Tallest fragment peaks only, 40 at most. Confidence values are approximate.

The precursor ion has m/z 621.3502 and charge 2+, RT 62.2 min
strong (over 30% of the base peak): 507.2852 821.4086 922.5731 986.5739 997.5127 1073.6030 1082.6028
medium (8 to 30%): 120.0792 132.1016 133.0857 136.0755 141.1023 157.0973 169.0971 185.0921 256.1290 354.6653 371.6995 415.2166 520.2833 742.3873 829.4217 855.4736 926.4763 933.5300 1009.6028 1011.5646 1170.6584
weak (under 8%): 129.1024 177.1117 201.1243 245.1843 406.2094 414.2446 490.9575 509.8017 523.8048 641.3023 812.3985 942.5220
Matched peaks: 132.1016: y1 | 245.1843: y2 | 986.5739: y8 | 1073.6030: y9 | 1170.6584: y10 | 169.0971: b2 | 256.1290: b3 | 997.5127: b9 | 922.5731: y8-CH4SO | 1009.6028: y9-CH4SO | 141.1023: a2 | 157.0973: int(PS-CO) | 185.0921: int(PS) | 742.3873: int(PLRLM(+15.99)D)
Peptide matches: {"APSPLRLM(+15.99)DLL": 0.99}
Modifications: oxidation on M8 | Molecular formula: C55H96N14O16S | Intensity explained: 53% | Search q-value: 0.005 | Protein: Chondroitin sulfate synthase 2 (CHPF, Q8IZ52) | Protein's organism: Homo sapiens | Residues whose order the peaks leave open: P4-D9

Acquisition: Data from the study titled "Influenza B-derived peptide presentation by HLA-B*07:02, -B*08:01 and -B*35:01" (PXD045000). The material is from Homo sapiens. Experimental condition: strain: C1R.B*07:02; material: B-lymphoblastoid cells; genotype: transfected with HLA-B*07:02; treatment: uninfected; extract: HLA class I peptides immunopurified with W6/32 antibody; fraction: pool 2. Measurement was carried out with no protease digestion. The experiment used Q Exactive as its mass spectrometer.